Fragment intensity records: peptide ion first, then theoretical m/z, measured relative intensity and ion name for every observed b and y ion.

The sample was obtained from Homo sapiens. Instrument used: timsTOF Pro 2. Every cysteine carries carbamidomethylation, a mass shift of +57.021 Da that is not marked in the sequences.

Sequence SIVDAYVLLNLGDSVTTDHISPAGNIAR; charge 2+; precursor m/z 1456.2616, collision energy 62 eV
359.240, 999 y3+ / 473.283, 663 y4+ / 486.256, 697 b5+
649.319, 839 b6+ / 698.394, 529 y7+ / 748.388, 630 b7+
785.426, 462 y8+ / 861.472, 470 b8+ / 898.510, 739 y9+
974.556, 512 b9+ / 1035.569, 403 y10+ / 1088.599, 311 b10+
1150.596, 185 y11+

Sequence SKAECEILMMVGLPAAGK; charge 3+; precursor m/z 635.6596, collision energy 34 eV
346.208, 77 y4+ / 356.721, 155 y8++ / 409.689, 126 b7++
416.214, 203 b4+ / 422.241, 153 y9++ / 443.261, 999 y5+
466.231, 242 b8++ / 487.762, 19 y10++ / 531.752, 164 b9++
556.345, 305 y6+ / 576.245, 79 b5+ / 597.272, 375 b10++
613.367, 872 y7+ / 705.287, 130 b6+ / 712.435, 777 y8+
818.371, 348 b7+ / 843.476, 350 y9+ / 931.455, 412 b8+
974.516, 100 y10+ / 1062.496, 274 b9+ / 1087.600, 120 y11+
1193.536, 54 b10+ / 1349.626, 87 b12+

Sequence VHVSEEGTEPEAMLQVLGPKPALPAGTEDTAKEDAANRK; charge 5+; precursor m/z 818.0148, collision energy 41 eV
237.135, 448 b2+ / 276.642, 544 b5++ / 336.203, 216 b3+
341.164, 336 b6++ / 420.198, 428 b8++ / 423.235, 204 b4+
466.251, 340 y8++ / 488.294, 305 y4+ / 552.278, 556 b5+
552.294, 556 y10++ / 559.331, 413 y5+ / 609.807, 166 y11++
633.286, 524 b12++ / 674.329, 520 y12++ / 674.358, 220 y6+
681.320, 814 b6+ / 698.806, 312 b13++ / 738.342, 648 b7+
753.363, 590 y14++ / 788.882, 359 y15++ / 803.401, 671 y7+
819.377, 359 b15++ / 837.408, 702 y16++ / 839.389, 702 b8+
868.912, 393 b16++ / 929.469, 266 y18++ / 931.496, 231 y8+
953.964, 185 b18++ / 968.432, 999 b9+ / 977.995, 212 y19++
1002.533, 436 y9+ / 1066.538, 351 b20++ / 1103.580, 243 y10+
1119.080, 390 y22++ / 1150.583, 563 b22++ / 1175.622, 297 y23++
1194.527, 177 b11+ / 1207.125, 413 b23++ / 1225.156, 448 y24++
1265.564, 216 b12+ / 1289.185, 343 y25++ / 1345.727, 494 y26++
1396.605, 181 b13+ / 1673.809, 185 y16+

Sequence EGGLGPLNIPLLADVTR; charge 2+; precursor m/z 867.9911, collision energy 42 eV
244.093, 138 b3+ / 276.167, 105 y2+ / 375.235, 87 y3+
414.198, 68 b5+ / 490.262, 151 y4+ / 511.251, 112 b6+
561.299, 202 y5+ / 624.335, 185 b7+ / 674.383, 196 y6+
738.378, 273 b8+ / 787.467, 96 y7+ / 851.462, 326 b9+
884.520, 999 y8+ / 997.604, 91 y9+ / 1061.599, 83 b11+
1111.647, 104 y10+ / 1224.731, 68 y11+ / 1321.784, 89 y12+
1360.747, 96 b14+ / 1378.805, 103 y13+

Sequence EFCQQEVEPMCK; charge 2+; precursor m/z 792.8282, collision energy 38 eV
277.118, 322 b2+ / 307.143, 387 y2+ / 437.149, 37 b3+
438.184, 269 y3+ / 535.237, 999 y4+ / 565.208, 334 b4+
664.279, 318 y5+ / 693.266, 363 b5+ / 763.348, 367 y6+
822.309, 318 b6+ / 892.390, 208 y7+ / 921.377, 208 b7+
1020.449, 379 y8+ / 1050.420, 326 b8+ / 1148.507, 314 y9+
1308.538, 167 y10+

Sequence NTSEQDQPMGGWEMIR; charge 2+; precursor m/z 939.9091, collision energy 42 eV
216.098, 288 b2+ / 288.203, 246 y2+ / 303.130, 253 b3+
419.243, 286 y3+ / 432.173, 179 b4+ / 548.286, 504 y4+
560.231, 350 b5+ / 675.258, 830 b6+ / 734.365, 323 y5+
791.387, 606 y6+ / 803.317, 790 b7+ / 848.408, 999 y7+
900.369, 171 b8+ / 979.449, 204 y8+ / 1031.410, 306 b9+
1076.502, 937 y9+ / 1088.431, 149 b10+ / 1145.453, 114 b11+
1204.560, 482 y10+ / 1319.587, 201 y11+ / 1331.532, 196 b12+
1447.646, 92 y12+ / 1460.575, 134 b13+ / 1576.688, 171 y13+
1663.720, 122 y14+

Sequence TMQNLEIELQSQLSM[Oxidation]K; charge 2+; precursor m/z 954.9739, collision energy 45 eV
361.154, 999 b3+ / 475.197, 258 b4+ / 494.264, 165 y4+
588.281, 379 b5+ / 622.323, 170 y5+ / 709.355, 307 y6+
717.324, 609 b6+ / 830.408, 412 b7+ / 837.413, 362 y7+
950.498, 571 y8+ / 959.450, 439 b8+ / 1079.540, 571 y9+
1192.624, 209 y10+ / 1321.667, 368 y11+ / 1434.751, 203 y12+

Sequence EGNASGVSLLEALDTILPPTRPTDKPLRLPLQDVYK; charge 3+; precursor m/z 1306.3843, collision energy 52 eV
409.245, 789 y3+ / 459.183, 852 b5+ / 615.273, 683 b7+
702.305, 463 b8+ / 735.446, 641 y12++ / 862.467, 599 y7+
928.473, 999 b10+ / 1117.636, 652 y19++ / 1128.553, 673 b12+
1174.178, 652 y20++ / 1281.244, 599 y22++ / 1338.758, 547 y23++
1430.818, 610 y25++ / 1608.424, 883 y28++

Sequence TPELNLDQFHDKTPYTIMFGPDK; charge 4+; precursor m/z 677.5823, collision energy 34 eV
328.150, 341 b3+ / 416.214, 429 y4+ / 441.234, 400 b4+
555.277, 331 b5+ / 563.282, 604 y5+ / 584.789, 312 y10++
598.291, 292 b10++ / 635.313, 366 y11++ / 668.361, 253 b6+
694.323, 833 y6+ / 719.852, 258 b12++ / 756.874, 190 y13++
770.376, 370 b13++ / 783.388, 263 b7+ / 807.407, 999 y7+
818.902, 258 b14++ / 900.434, 297 b15++ / 908.455, 258 y8+
911.447, 288 b8+ / 950.957, 409 b16++ / 1007.499, 463 b17++
1020.480, 458 y17++ / 1058.515, 302 b9+ / 1071.518, 107 y9+
1168.571, 107 y10+

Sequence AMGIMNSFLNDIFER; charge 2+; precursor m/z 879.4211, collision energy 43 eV
203.085, 764 b2+ / 260.106, 870 b3+ / 373.190, 348 b4+
451.230, 840 y3+ / 504.231, 916 b5+ / 618.274, 999 b6+
679.341, 878 y5+ / 705.306, 636 b7+ / 793.384, 538 y6+
852.374, 220 b8+ / 906.468, 477 y7+ / 1053.536, 144 y8+
1140.568, 303 y9+ / 1254.611, 636 y10+ / 1385.652, 394 y11+

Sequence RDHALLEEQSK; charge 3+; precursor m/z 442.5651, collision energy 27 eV
272.135, 250 b2+ / 297.161, 476 b5++ / 353.703, 330 b6++
362.203, 546 y3+ / 409.194, 676 b3+ / 418.225, 276 b7++
480.231, 350 b4+ / 482.746, 386 b8++ / 491.246, 490 y4+
593.315, 230 b5+ / 620.289, 480 y5+ / 706.399, 200 b6+
733.373, 999 y6+ / 835.442, 110 b7+ / 846.457, 343 y7+
917.494, 123 y8+ / 964.485, 130 b8+

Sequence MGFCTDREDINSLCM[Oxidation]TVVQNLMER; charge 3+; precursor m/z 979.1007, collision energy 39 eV
435.202, 999 y3+ / 545.290, 462 y9++ / 548.286, 351 y4+
662.329, 683 y5+ / 670.274, 251 b11++ / 698.823, 487 y11++
712.243, 276 b6+ / 713.790, 326 b12++ / 770.332, 346 b13++
790.388, 387 y6+ / 850.347, 517 b14++ / 889.456, 211 y7+
974.389, 462 b16++ / 988.524, 397 y8+ / 1023.923, 377 b17++
1073.457, 522 b18++ / 1089.572, 346 y9+ / 1112.414, 291 b9+
1137.487, 196 b19++ / 1225.498, 201 b10+ / 1236.608, 281 y10+
1251.050, 321 b21++ / 1426.573, 266 b12+ / 1509.722, 135 y12+

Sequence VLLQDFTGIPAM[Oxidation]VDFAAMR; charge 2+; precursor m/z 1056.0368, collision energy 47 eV
377.197, 644 y3+ / 448.234, 747 y4+ / 454.302, 598 b4+
569.329, 635 b5+ / 595.302, 747 y5+ / 710.329, 373 y6+
716.398, 504 b6+ / 809.397, 364 y7+ / 817.445, 467 b7+
874.467, 868 b8+ / 956.433, 700 y8+ / 987.551, 999 b9+
1124.523, 738 y10+ / 1237.607, 644 y11+ / 1294.628, 84 y12+
1395.676, 93 y13+